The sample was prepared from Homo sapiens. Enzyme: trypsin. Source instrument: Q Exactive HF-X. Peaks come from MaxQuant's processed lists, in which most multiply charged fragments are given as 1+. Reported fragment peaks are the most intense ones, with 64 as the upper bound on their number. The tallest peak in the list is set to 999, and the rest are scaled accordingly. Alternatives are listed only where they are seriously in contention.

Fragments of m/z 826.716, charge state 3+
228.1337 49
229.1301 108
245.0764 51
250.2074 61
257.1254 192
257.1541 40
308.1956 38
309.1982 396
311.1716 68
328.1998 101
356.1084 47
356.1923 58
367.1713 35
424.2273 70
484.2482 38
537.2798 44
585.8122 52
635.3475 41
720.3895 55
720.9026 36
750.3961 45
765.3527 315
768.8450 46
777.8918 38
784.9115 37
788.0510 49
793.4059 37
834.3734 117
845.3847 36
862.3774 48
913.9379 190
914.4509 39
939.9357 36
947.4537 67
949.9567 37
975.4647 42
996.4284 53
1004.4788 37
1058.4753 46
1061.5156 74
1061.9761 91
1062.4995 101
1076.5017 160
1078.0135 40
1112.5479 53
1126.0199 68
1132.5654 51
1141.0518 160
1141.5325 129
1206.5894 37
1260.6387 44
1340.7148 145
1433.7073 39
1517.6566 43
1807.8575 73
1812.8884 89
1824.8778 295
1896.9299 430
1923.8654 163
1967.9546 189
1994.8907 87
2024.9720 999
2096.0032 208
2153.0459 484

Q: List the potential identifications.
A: VGAGAGAAPFR(+6.02)EVDEIS(+79.97)PEDDQR(+6.02)
Confidence: 99%
Runners-up: none found

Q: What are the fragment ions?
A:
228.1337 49 b3
229.1301 108 unassigned
245.0764 51 int. DE
250.2074 61 unassigned
257.1254 192 int. GAGA
257.1541 40 unassigned
308.1956 38 unassigned
309.1982 396 y2
311.1716 68 unassigned
328.1998 101 a5
356.1084 47 unassigned
356.1923 58 b5
367.1713 35 unassigned
424.2273 70 y3
484.2482 38 b7
537.2798 44 b8-H2O
585.8122 52 unassigned
635.3475 41 unassigned
720.3895 55 unassigned
720.9026 36 unassigned
750.3961 45 unassigned
765.3527 315 y6
768.8450 46 unassigned
777.8918 38 unassigned
784.9115 37 unassigned
788.0510 49 unassigned
793.4059 37 unassigned
834.3734 117 y7-H3PO4
845.3847 36 unassigned
862.3774 48 unassigned
913.9379 190 unassigned
914.4509 39 unassigned
939.9357 36 unassigned
947.4537 67 y8-H3PO4
949.9567 37 unassigned
975.4647 42 unassigned
996.4284 53 unassigned
1004.4788 37 unassigned
1058.4753 46 unassigned
1061.5156 74 unassigned
1061.9761 91 y18^2
1062.4995 101 unassigned
1076.5017 160 y9-H3PO4
1078.0135 40 unassigned
1112.5479 53 y21-H3PO4^2
1126.0199 68 y20^2
1132.5654 51 unassigned
1141.0518 160 y22-H3PO4^2
1141.5325 129 unassigned
1206.5894 37 unassigned
1260.6387 44 unassigned
1340.7148 145 unassigned
1433.7073 39 b15
1517.6566 43 unassigned
1807.8575 73 unassigned
1812.8884 89 unassigned
1824.8778 295 unassigned
1896.9299 430 y16-H3PO4
1923.8654 163 y15
1967.9546 189 y17-H3PO4
1994.8907 87 y16
2024.9720 999 y18-H3PO4
2096.0032 208 y19-H3PO4
2153.0459 484 y20-H3PO4

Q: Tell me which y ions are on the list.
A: y2, y3, y6, y15, y16, y18 and y20.

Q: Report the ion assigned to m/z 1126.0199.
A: m/z 1126.0199 = y20^2; the last 20 residues (GAGAAPFREVDEISPEDDQR), charge 2+.

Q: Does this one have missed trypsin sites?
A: None were missed.